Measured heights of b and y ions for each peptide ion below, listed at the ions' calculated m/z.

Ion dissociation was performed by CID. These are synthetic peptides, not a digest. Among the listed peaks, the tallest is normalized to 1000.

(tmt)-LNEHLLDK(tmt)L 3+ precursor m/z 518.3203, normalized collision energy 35
362.20;840 [b4++]  415.78;30 [y5++]  418.75;600 [b5++]  457.30;20 [b2]  475.29;1000 [b6++]  484.31;30 [y6++]  489.36;190 [y2]  532.80;210 [b7++]
586.34;240 [b3]  604.39;340 [y3]  605.85;90 [y8++]  717.47;450 [y4]  723.40;200 [b4]  830.55;100 [y5]

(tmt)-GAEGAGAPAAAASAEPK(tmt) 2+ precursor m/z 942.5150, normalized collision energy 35
287.19;30 [b1]  358.23;40 [b2]  376.28;90 [y1]  473.33;1000 [y2]  487.27;160 [b3]  544.29;100 [b4]  571.32;20 [y10++]  602.37;90 [y3]
615.33;150 [b5]  670.87;20 [y13++]  672.35;310 [b6]  673.41;160 [y4]  743.39;760 [b7]  760.44;170 [y5]  799.42;10 [y16++]  831.48;140 [y6]
840.44;40 [b8]  902.51;160 [y7]  911.48;330 [b9]  973.55;90 [y8]  982.52;170 [b10]  1044.59;30 [y9]  1053.55;170 [b11]  1124.59;160 [b12]
1141.64;630 [y10]  1211.62;100 [b13]  1212.68;100 [y11]  1269.70;120 [y12]  1282.66;110 [b14]  1340.74;30 [y13]  1397.76;130 [y14]  1411.70;740 [b15]
1508.75;20 [b16]  1526.80;40 [y15]

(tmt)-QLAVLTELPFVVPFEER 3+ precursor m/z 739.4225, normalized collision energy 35
217.11;20 [y3++]  304.16;10 [y2]  471.31;10 [b2]  542.35;50 [b3]  560.30;860 [y9++]  580.27;20 [y4]  616.84;120 [y10++]  641.42;180 [b4]
677.33;850 [y5]  681.36;20 [y11++]  754.50;150 [b5]  776.39;480 [y6]  837.96;50 [y14++]  855.55;30 [b6]  875.46;120 [y7]  984.59;310 [b7]
1022.53;60 [y8]  1097.68;620 [b8]  1119.58;1000 [y9]  1232.67;20 [y10]

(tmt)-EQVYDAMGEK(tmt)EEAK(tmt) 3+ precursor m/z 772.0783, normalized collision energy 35
359.21;100 [b1]  376.28;140 [y1]  447.31;10 [y2]  487.27;170 [b2]  531.83;150 [y5++]  576.36;20 [y3]  586.34;140 [b3]  596.35;30 [y6++]
624.86;110 [y7++]  690.38;70 [y8++]  705.40;20 [y4]  725.90;1000 [y9++]  749.40;110 [b4]  783.42;50 [y10++]  805.42;20 [b10++]  864.43;690 [b5]
869.94;20 [b11++]  914.48;150 [y12++]  934.46;40 [b12++]  935.47;130 [b6]  969.98;220 [b13++]  978.51;190 [y13++]  1062.66;60 [y5]  1066.51;90 [b7]
1123.53;30 [b8]  1191.70;20 [y6]  1248.72;70 [y7]  1252.57;70 [b9]  1379.76;20 [y8]  1450.80;20 [y9]

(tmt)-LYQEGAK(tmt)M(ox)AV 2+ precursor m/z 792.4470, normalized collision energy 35
343.25;333 [b1]  624.87;1000 [b7++]  698.39;667 [b8++]  733.91;1000 [b9++]  763.42;667 [b4]  821.48;333 [y6]

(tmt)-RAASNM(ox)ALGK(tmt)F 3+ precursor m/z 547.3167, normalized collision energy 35
365.21;111 [b5++]  438.73;444 [b6++]  474.25;556 [b7++]  523.34;111 [y2]  530.79;667 [b8++]  580.37;1000 [y3]  693.45;444 [y4]  764.49;222 [y5]

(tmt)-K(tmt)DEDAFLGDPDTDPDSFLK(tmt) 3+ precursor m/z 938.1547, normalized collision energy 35
351.73;40 [b2++]  376.28;50 [y1]  416.25;10 [b3++]  468.27;10 [y6++]  473.77;150 [b4++]  489.36;40 [y2]  509.28;20 [b5++]  582.82;50 [b6++]
636.43;20 [y3]  639.36;110 [b7++]  667.87;40 [b8++]  682.35;80 [y10++]  702.46;20 [b2]  723.46;200 [y4]  725.38;1000 [b9++]  739.86;20 [y11++]
773.91;10 [b10++]  824.92;10 [y13++]  831.50;110 [b3]  838.49;20 [y5]  881.95;20 [b12++]  946.52;10 [b4]  1045.50;50 [b15++]  1050.57;30 [y7]
1151.61;40 [y8]  1162.55;20 [b17++]  1164.63;30 [b6]  1219.09;30 [b18++]  1277.71;20 [b7]  1334.74;10 [b8]  1363.69;170 [y10]  1449.76;70 [b9]
1478.72;10 [y11]  1535.74;10 [y12]  1866.93;10 [y15]

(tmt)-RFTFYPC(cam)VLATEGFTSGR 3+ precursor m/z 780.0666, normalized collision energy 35
319.17;20 [y3]  377.18;60 [y7++]  386.27;10 [b1]  391.23;20 [b4++]  420.22;50 [y4]  463.22;20 [y9++]  472.76;200 [b5++]  519.76;10 [y10++]
521.29;90 [b6++]  533.34;20 [b2]  567.29;70 [y5]  569.30;10 [y11++]  601.30;730 [b7++]  624.31;460 [y6]  634.39;40 [b3]  649.31;20 [y12++]
650.84;780 [b8++]  697.84;100 [y13++]  707.38;1000 [b9++]  742.90;720 [b10++]  753.35;410 [y7]  793.42;110 [b11++]  852.91;10 [y15++]  854.40;570 [y8]
857.94;320 [b12++]  886.46;130 [b13++]  903.43;20 [y16++]  925.44;610 [y9]  944.52;300 [b5]  959.99;50 [b14++]  976.96;10 [y17++]  1010.51;50 [b15++]
1038.52;420 [y10]  1041.57;20 [b6]  1054.03;10 [b16++]  1082.54;60 [b17++]  1137.59;90 [y11]  1201.60;60 [b7]  1297.62;30 [y12]  1300.67;70 [b8]
1394.67;60 [y13]  1413.76;20 [b9]  1484.79;10 [b10]

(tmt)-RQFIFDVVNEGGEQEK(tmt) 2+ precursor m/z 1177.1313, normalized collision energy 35
376.28;80 [y1]  386.27;20 [b1]  505.32;40 [y2]  514.33;20 [b2]  633.38;120 [y3]  659.35;20 [y10++]  661.40;30 [b3]  762.42;30 [y4]
774.48;50 [b4]  796.43;10 [b12++]  819.44;40 [y5]  846.94;10 [y13++]  860.95;10 [b13++]  876.46;330 [y6]  920.47;10 [y14++]  921.55;70 [b5]
924.98;30 [b14++]  989.50;60 [b15++]  1005.51;100 [y7]  1036.58;1000 [b6]  1119.55;190 [y8]  1135.65;140 [b7]  1218.62;100 [y9]  1234.71;100 [b8]
1317.68;850 [y10]  1348.76;100 [b9]  1432.71;90 [y11]  1477.80;240 [b10]  1534.82;40 [b11]  1579.78;100 [y12]  1591.84;40 [b12]  1692.86;40 [y13]
1720.89;120 [b13]  1839.93;40 [y14]  1848.94;40 [b14]  1967.99;30 [y15]  1977.99;140 [b15]

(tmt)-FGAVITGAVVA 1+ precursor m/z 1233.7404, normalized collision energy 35
377.24;20 [b1]  434.26;40 [b2]  505.30;120 [b3]  604.37;250 [b4]  717.45;290 [b5]  800.49;20 [y9]  818.50;180 [b6]  857.51;50 [y10]
875.52;180 [b7]  946.56;630 [b8]  1045.62;1000 [b9]  1144.69;900 [b10]

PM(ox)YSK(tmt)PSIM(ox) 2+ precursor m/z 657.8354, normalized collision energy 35
245.10;110 [b2]  279.14;40 [y2]  366.17;10 [y3]  408.16;40 [b3]  426.73;80 [b5++]  454.26;10 [y6++]  463.22;440 [y4]  475.25;10 [b6++]
495.19;90 [b4]  518.77;60 [b7++]  535.79;40 [y7++]  575.31;1000 [b8++]  609.31;70 [y8++]  820.48;60 [y5]  852.45;380 [b5]  907.51;80 [y6]
1036.53;20 [b7]  1070.58;160 [y7]  1149.62;20 [b8]

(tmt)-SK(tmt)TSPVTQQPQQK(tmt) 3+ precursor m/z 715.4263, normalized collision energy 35
337.73;20 [b2++]  365.23;130 [y4++]  376.28;140 [y1]  388.26;20 [b3++]  429.26;10 [y5++]  431.77;90 [b4++]  480.30;30 [b5++]  493.29;10 [y6++]
504.33;140 [y2]  529.83;190 [b6++]  543.81;30 [y7++]  580.36;210 [b7++]  593.34;20 [y8++]  632.39;80 [y3]  641.87;30 [y9++]  644.39;490 [b8++]
674.46;60 [b2]  685.39;100 [y10++]  708.42;450 [b9++]  729.45;1000 [y4]  756.94;20 [b10++]  775.51;20 [b3]  820.97;70 [b11++]  857.50;80 [y5]
862.54;80 [b4]  885.00;80 [b12++]  914.54;20 [y12++]  985.56;120 [y6]  1058.66;100 [b6]  1086.61;60 [y7]  1159.71;60 [b7]  1185.68;10 [y8]
1282.73;10 [y9]  1287.77;50 [b8]  1415.83;70 [b9]

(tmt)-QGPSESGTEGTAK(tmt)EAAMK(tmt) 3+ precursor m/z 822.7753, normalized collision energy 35
358.23;323 [b1]  376.28;436 [y1]  415.25;226 [b2]  507.32;210 [y2]  512.30;32 [b3]  568.35;242 [y6++]  578.35;274 [y3]  599.34;97 [b4]
603.87;242 [y7++]  649.39;613 [y4]  654.39;226 [y8++]  682.90;1000 [y9++]  728.38;403 [b5]  747.42;194 [y10++]  778.43;742 [y5]  797.95;194 [y11++]
815.41;32 [b6]  844.95;468 [b13++]  869.97;855 [y13++]  872.43;97 [b7]  909.47;791 [b14++]  934.50;258 [y14++]  944.99;484 [b15++]  973.48;113 [b8]
978.01;274 [y15++]  980.50;597 [b16++]  1026.54;677 [y16++]  1046.03;371 [b17++]  1055.05;968 [y17++]  1102.52;403 [b9]  1135.69;145 [y6]  1159.54;97 [b10]
1206.73;81 [y7]  1260.59;16 [b11]  1307.78;32 [y8]  1331.63;97 [b12]  1364.80;48 [y9]  1955.02;32 [y15]

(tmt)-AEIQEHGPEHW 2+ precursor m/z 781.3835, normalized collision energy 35
301.21;30 [b1]  313.14;10 [y5++]  342.16;160 [y2]  430.25;120 [b2]  446.19;20 [y7++]  469.25;40 [b6++]  471.20;20 [y3]  497.76;60 [b7++]
510.22;10 [y8++]  543.33;90 [b3]  546.29;40 [b8++]  568.25;100 [y4]  610.81;290 [b9++]  625.27;330 [y5]  631.28;20 [y10++]  671.39;180 [b4]
679.34;1000 [b10++]  762.33;250 [y6]  800.44;340 [b5]  891.37;40 [y7]  937.49;490 [b6]  994.52;280 [b7]  1019.43;20 [y8]  1091.57;10 [b8]
1132.52;70 [y9]  1220.61;250 [b9]  1261.56;40 [y10]